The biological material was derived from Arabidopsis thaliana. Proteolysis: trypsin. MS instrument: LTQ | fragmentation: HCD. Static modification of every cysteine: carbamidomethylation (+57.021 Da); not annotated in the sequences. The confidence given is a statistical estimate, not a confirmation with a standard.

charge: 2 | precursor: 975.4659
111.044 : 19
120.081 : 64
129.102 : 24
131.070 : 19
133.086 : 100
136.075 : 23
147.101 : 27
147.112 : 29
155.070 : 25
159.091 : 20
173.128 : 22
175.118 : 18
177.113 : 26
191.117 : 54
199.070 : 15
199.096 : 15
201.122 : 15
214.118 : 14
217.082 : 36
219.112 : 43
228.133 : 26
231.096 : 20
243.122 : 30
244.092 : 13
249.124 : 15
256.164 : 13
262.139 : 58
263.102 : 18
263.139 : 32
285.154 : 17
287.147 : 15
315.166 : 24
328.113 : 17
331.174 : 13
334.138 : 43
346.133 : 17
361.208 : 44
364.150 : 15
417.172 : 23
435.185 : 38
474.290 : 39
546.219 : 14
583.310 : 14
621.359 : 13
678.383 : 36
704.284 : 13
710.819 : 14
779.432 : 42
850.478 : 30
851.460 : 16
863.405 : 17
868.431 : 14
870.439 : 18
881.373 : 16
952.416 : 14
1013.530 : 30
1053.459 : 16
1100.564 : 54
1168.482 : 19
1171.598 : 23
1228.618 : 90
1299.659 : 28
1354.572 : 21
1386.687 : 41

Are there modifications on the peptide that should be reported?
No, there is none to report.

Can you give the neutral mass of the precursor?
M = (m/z − 1.00728) × 2 = 1948.917 Da.

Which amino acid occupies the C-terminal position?
Lysine, written K.

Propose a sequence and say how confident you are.
1. AFDTESAGASYATGFIVDK: highly likely

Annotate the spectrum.
imm(F) 120.081
y1-H2O 129.102
imm(Y) 136.075
y1 147.112
a2 191.117
int DT-H2O 199.070
int DT 217.082
b2 219.112
int TE 231.096
y2 262.139
int FD 263.102
b3 334.138
y3 361.208
int FDT 364.150
b4-H2O 417.172
b4 435.185
y4 474.290
b5-H2O 546.219
y5 621.359
y6 678.383
b7-H2O 704.284
y7 779.432
y9 1013.530
y10 1100.564
y11 1171.598
y12 1228.618
y13 1299.659
y14 1386.687

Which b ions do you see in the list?
b2, b3 and b4.

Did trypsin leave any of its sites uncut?
Count: 0.

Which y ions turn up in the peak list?
y1, y2, y3, y4, y5, y6, y7, y9, y10, y11, y12, y13 and y14.

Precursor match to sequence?
That is an error of +6.1 ppm, since the calculated m/z is 975.4600.